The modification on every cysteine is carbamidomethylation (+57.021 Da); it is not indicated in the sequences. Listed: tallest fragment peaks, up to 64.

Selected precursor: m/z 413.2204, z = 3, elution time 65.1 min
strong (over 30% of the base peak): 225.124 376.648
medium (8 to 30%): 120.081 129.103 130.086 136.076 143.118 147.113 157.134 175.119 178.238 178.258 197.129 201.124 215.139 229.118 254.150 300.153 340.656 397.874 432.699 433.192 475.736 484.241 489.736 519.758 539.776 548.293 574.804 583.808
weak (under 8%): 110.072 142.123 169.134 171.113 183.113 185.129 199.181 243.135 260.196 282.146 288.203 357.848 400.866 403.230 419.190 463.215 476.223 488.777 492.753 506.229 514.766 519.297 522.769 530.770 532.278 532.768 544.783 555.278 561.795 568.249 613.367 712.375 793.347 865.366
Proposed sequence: AANLTQDILLK with a calcium ion in place of two protons (+37.947 Da) (unlocalised) [weak] / MRYVREDIR [very weak]
More than one peptide fits the precursor and some of the fragments.
Peak annotations (best match):
- 129.103: y1-18
- 130.086: y1-17
- 583.808: y10^2
- 147.113: y1
- 574.804: y10-18^2
- 548.293: y9^2
- 539.776: y9-17^2
- 865.366: b8
- 260.196: y2

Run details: This sample is of Moorella thermoacetica ATCC 39073 origin. Sample details: strain: ATCC 39073. Proteins were cut into peptides with trypsin. Recorded with HCD fragmentation (instrument: Orbitrap Fusion Lumos).